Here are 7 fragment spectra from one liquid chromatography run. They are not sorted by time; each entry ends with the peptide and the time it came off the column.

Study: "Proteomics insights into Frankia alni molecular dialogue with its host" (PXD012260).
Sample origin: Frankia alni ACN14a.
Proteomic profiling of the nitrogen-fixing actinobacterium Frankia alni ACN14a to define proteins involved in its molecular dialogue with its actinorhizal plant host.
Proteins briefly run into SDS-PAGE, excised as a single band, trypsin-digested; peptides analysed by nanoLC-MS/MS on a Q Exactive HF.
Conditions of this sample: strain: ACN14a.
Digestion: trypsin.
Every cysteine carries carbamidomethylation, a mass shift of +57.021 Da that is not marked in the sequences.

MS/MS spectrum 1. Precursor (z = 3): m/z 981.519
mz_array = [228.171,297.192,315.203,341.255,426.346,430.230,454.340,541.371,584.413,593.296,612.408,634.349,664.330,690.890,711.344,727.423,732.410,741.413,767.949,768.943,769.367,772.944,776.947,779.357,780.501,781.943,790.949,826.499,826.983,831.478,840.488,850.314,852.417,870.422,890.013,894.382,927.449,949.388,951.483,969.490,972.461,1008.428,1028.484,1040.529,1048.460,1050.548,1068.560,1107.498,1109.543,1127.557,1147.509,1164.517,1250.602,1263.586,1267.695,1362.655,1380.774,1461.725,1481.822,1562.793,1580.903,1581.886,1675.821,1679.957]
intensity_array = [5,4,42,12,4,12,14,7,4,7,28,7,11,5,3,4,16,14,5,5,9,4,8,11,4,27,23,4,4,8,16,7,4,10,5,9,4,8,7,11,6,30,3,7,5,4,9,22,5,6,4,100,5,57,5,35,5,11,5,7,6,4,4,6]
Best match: KVIISAPAKDEDLTVVVGVNDDAYDPAK 0.99
Peak labels:
m/z 228.171: b(2)
m/z 297.192: y(3)-18
m/z 315.203: y(3)
m/z 341.255: b(3)
m/z 426.346: a(4)
m/z 430.230: y(4)
m/z 454.340: b(4)
m/z 541.371: b(5)
m/z 584.413: a(6)
m/z 593.296: y(5)
m/z 612.408: b(6)
m/z 634.349: b(12)^2
m/z 664.330: y(6)
m/z 690.890: b(13)^2
m/z 732.410: b(14)-18^2
m/z 741.413: b(14)^2
m/z 779.357: y(7)
m/z 780.501: b(8)
m/z 781.943: b(15)-18^2
m/z 790.949: b(15)^2
m/z 831.478: b(16)-18^2
m/z 840.488: b(16)^2
m/z 890.013: b(17)^2
m/z 894.382: y(8)
m/z 1008.428: y(9)
m/z 1107.498: y(10)
m/z 1164.517: y(11)
m/z 1263.586: y(12)
m/z 1267.695: b(12)
m/z 1362.655: y(13)
m/z 1380.774: b(13)
m/z 1461.725: y(14)
m/z 1481.822: b(14)
m/z 1580.903: b(15)
m/z 1679.957: b(16)
Elution time: 46.7 minutes

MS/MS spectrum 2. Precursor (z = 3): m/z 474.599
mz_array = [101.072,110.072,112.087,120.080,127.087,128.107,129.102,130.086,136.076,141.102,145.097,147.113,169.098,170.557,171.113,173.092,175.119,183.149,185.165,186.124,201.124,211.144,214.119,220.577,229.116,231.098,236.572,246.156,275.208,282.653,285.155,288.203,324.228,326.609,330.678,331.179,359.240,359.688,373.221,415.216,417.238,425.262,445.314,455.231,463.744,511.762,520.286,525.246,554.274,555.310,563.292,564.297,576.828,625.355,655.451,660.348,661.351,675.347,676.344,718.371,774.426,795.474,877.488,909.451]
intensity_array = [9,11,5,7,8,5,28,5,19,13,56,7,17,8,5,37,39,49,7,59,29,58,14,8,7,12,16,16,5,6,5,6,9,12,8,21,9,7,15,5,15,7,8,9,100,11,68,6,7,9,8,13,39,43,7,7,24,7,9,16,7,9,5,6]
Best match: TAPLLPAGGRDTPR 0.99
Peak labels:
m/z 112.087: immonium R-17
m/z 145.097: a(2)
m/z 173.092: b(2)
m/z 175.119: y(1)
m/z 324.228: PLL internal
m/z 373.221: y(3)
m/z 415.216: y(8)^2
m/z 417.238: y(12)^3
m/z 455.231: y(9)-17^2
m/z 463.744: y(9)^2
m/z 520.286: y(10)^2
m/z 576.828: y(11)^2
m/z 625.355: y(12)^2
m/z 909.451: y(9)-17
Elution time: 26.9 minutes

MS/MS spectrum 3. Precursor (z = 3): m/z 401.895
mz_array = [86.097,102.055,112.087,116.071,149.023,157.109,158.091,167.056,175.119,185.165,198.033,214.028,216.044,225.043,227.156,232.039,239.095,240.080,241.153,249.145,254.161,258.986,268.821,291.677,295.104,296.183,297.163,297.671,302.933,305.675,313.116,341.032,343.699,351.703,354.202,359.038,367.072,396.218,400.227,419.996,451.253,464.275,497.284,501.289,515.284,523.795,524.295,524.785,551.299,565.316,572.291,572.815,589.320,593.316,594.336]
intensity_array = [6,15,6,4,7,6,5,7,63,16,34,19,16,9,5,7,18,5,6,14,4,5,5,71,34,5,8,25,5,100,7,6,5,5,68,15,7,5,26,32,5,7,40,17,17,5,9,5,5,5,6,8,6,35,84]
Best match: RRPAEPPPQR 0.99
Peak labels:
m/z 102.055: immonium E
m/z 112.087: immonium R-17
m/z 157.109: b(2)^2
m/z 158.091: y(1)-17
m/z 175.119: y(1)
m/z 241.153: b(4)^2
m/z 249.145: y(4)^2
m/z 254.161: RP internal
m/z 296.183: b(2)-17
m/z 297.163: b(5)-17^2
m/z 297.671: y(5)^2
m/z 305.675: b(5)^2
m/z 354.202: b(6)^2
m/z 396.218: p-17^3
m/z 400.227: y(3)
m/z 451.253: b(8)^2
m/z 464.275: b(4)-17
m/z 497.284: y(4)
m/z 515.284: b(9)^2
m/z 593.316: b(5)-17
m/z 594.336: y(5)
Elution time: 5.3 minutes

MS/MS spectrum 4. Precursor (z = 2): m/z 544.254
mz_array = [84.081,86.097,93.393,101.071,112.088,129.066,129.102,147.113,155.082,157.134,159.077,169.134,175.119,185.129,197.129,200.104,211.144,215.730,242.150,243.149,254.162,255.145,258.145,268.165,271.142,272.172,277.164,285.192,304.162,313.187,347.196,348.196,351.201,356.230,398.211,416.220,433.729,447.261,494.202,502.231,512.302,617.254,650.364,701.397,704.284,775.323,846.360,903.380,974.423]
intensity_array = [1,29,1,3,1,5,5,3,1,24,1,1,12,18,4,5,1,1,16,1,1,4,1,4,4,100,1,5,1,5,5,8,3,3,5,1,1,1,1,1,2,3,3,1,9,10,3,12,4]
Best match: LAGAASDDDPR 0.99
Peak labels:
m/z 86.097: immonium L/I
m/z 101.071: AG-28 internal
m/z 112.088: immonium R-17
m/z 129.066: AG internal
m/z 157.134: a(2)
m/z 159.077: AS internal
m/z 175.119: y(1)
m/z 185.129: b(2)
m/z 200.104: AGA internal
m/z 242.150: b(3)
m/z 254.162: y(2)-18
m/z 255.145: y(2)-17
m/z 271.142: AGAA internal
m/z 272.172: y(2)
m/z 285.192: a(4)
m/z 313.187: b(4)
m/z 617.254: y(5)
m/z 704.284: y(6)
m/z 775.323: y(7)
m/z 846.360: y(8)
m/z 903.380: y(9)
m/z 974.423: y(10)
Elution time: 14.5 minutes

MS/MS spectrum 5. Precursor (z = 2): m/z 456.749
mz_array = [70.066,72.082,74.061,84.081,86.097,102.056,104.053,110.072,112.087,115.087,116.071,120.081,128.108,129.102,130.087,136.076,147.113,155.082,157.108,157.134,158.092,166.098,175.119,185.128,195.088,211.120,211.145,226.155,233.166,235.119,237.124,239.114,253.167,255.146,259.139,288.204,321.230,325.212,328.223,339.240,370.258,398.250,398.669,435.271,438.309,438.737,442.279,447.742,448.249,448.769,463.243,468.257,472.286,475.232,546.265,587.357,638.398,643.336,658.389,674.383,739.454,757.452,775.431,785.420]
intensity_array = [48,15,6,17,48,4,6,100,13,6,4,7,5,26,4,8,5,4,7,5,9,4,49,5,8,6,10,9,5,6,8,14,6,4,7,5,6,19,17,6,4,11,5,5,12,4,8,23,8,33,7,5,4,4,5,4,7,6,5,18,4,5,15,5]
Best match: HTSGLLER 0.98
Peak labels:
m/z 74.061: immonium T
m/z 86.097: immonium L/I
m/z 102.056: immonium E
m/z 110.072: immonium H
m/z 112.087: immonium R-17
m/z 157.108: y(1)-18
m/z 158.092: y(1)-17
m/z 175.119: y(1)
m/z 211.120: a(2)
m/z 239.114: b(2)
m/z 447.742: p-18^2
m/z 587.357: y(5)
m/z 674.383: y(6)
m/z 775.431: y(7)
Elution time: 16.5 minutes

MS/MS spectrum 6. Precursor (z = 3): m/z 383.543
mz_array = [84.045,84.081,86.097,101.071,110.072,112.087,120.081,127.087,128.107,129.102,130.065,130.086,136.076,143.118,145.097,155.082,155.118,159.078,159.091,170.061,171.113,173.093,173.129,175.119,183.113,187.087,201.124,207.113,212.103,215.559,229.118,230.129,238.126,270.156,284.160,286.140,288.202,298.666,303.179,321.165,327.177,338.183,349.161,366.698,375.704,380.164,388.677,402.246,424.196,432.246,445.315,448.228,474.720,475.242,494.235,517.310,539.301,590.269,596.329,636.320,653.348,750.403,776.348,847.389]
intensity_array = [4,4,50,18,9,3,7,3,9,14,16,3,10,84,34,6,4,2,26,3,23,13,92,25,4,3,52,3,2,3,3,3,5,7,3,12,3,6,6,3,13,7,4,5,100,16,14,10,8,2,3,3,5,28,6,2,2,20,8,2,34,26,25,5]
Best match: GLDIPGGHVQR 0.99
Peak labels:
m/z 84.045: immonium Q-17
m/z 86.097: immonium L/I
m/z 101.071: immonium Q
m/z 110.072: immonium H
m/z 112.087: immonium R-17
m/z 127.087: PG-28 internal
m/z 143.118: a(2)
m/z 155.082: PG internal
m/z 171.113: b(2)
m/z 175.119: y(1)
m/z 212.103: PGG internal
m/z 229.118: LD internal
m/z 270.156: y(4)^2
m/z 286.140: b(3)
m/z 298.666: y(5)^2
m/z 303.179: y(2)
m/z 327.177: y(6)^2
m/z 349.161: PGGH internal
m/z 375.704: y(7)^2
m/z 402.246: y(3)
m/z 432.246: y(8)^2
m/z 448.228: PGGHV internal
m/z 539.301: y(4)
m/z 596.329: y(5)
m/z 636.320: y(6)-17
m/z 653.348: y(6)
m/z 750.403: y(7)
Apparently also in the isolation window: TVTAWDHYR [z=3] - b(2) 201.124, y(2) 338.183, y(3) 475.242, y(4) 590.269, y(5) 776.348, y(6) 847.389
Elution time: 26.9 minutes

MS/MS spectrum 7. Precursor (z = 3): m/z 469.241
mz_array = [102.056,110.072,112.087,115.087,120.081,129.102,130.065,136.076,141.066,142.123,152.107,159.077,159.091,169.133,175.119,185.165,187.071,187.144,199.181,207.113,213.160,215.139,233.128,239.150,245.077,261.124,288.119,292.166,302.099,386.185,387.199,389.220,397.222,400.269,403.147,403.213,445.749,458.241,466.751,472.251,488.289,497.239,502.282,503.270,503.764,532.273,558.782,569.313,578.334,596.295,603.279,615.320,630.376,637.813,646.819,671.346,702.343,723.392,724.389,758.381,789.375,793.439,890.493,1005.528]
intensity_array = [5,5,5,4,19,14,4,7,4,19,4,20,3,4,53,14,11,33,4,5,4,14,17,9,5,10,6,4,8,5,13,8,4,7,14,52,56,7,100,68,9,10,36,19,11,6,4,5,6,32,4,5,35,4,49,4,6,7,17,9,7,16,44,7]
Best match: ITGEDPYKVPMR 0.99
Peak labels:
m/z 102.056: immonium E
m/z 112.087: immonium R-17
m/z 136.076: immonium Y
m/z 141.066: TG-18 internal
m/z 159.077: TG internal
m/z 175.119: y(1)
m/z 187.071: GE internal
m/z 187.144: a(2)
m/z 215.139: b(2)
m/z 233.128: PY-28 internal
m/z 245.077: ED internal
m/z 261.124: PY internal
m/z 288.119: TGE internal
m/z 292.166: YK internal
m/z 302.099: GED internal
m/z 386.185: y(3)-17
m/z 389.220: PYK internal
m/z 397.222: y(6)^2
m/z 403.147: TGED internal
m/z 403.213: y(3)
m/z 445.749: y(7)^2
m/z 488.289: PYKV internal
m/z 502.282: y(4)
m/z 558.782: y(9)-18^2
m/z 596.295: y(10)^2
m/z 630.376: y(5)
m/z 637.813: y(11)-18^2
m/z 646.819: y(11)^2
m/z 793.439: y(6)
m/z 890.493: y(7)
m/z 1005.528: y(8)
Elution time: 29.4 minutes